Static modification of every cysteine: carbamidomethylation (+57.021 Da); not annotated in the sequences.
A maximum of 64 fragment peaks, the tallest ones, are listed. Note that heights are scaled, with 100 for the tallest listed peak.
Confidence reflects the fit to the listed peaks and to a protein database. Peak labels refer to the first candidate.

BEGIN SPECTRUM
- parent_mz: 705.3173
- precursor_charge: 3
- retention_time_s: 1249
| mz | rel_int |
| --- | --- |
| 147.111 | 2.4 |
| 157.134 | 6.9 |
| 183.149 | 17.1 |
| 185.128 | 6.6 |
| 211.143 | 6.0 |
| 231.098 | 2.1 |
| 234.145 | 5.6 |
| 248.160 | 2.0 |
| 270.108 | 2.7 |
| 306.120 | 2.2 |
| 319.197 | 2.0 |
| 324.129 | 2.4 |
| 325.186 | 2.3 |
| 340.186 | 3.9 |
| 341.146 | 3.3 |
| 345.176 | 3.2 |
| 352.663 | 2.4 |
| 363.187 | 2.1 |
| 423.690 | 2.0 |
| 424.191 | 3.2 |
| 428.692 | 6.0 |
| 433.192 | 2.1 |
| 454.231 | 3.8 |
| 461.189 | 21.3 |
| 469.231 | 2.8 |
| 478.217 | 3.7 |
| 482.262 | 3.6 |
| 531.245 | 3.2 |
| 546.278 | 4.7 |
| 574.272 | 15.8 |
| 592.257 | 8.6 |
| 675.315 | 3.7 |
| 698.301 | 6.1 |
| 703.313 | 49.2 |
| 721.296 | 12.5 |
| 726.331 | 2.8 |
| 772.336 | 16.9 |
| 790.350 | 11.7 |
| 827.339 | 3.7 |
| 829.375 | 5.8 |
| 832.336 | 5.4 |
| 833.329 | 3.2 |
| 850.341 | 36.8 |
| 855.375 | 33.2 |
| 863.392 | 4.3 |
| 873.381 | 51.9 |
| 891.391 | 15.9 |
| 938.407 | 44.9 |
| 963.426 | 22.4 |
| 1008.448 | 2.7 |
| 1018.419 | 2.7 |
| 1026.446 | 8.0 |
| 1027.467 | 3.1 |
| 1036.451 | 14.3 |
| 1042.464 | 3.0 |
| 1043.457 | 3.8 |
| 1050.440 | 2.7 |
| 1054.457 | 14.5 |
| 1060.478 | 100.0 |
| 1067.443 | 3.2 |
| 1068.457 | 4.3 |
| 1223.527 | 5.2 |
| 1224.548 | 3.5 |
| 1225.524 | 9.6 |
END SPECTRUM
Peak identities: 147.111 [y1] | 183.149 [int. PI-CO] | 211.143 [int. PI] | 231.098 [b4²⁺] | 234.145 [y2] | 306.120 [b3-H2O] | 324.129 [b3] | 340.186 [int. PIE] | 345.176 [y3-H2O] | 363.187 [y3] | 433.192 [a4] | 461.189 [b4] | 469.231 [int. PIEE] | 478.217 [y4] | 546.278 [a5] | 574.272 [b5] | 592.257 [y5] | 675.315 [a6] | 698.301 [int. PIEEND] | 703.313 [b6] | 721.296 [y6] | 772.336 [b7-H2O] | 790.350 [b7] | 832.336 [y7-H2O] | 850.341 [y7] | 873.381 [b8-H2O] | 891.391 [b8] | 963.426 [y8] | 1036.451 [b9-H2O] | 1042.464 [y9-H2O] | 1043.457 [y9-NH3] | 1054.457 [b9] | 1060.478 [y9] | 1223.527 [y10]
Proposed sequence: HADHIESTYPIEENDESK - 0.99
Calculated mass: 2112.9236 Da; Error: +3.1 ppm; Share of listed intensity explained: 72%; From protein: mRNA 3'-end-processing protein RNA14 (SMACR_08606, A0A8S8ZT32); Residues: 576-593; Taxon: Sordaria macrospora; Observed mass: 2112.930 Da
Likely co-fragmented peptide: LAGTEPDEDYATK, 2+, precursor 705.32. Ions: 185.128 [b2] | 248.160 [y2] | 319.197 [y3] | 482.262 [y4] | 726.331 [y6] | 938.407 [y8] | 1225.524 [y11]

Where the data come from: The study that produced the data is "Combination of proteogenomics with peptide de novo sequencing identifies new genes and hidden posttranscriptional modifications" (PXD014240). Organism(s): Sordaria macrospora. Recorded for this sample: strain: R19027 (wild type); genotype: wild type; genome: PRJNA391581; material: mycelium; time: 7 days; medium: BMM liquid medium; method: trypsin digestion, pH 8. Proteins were proteolysed with trypsin.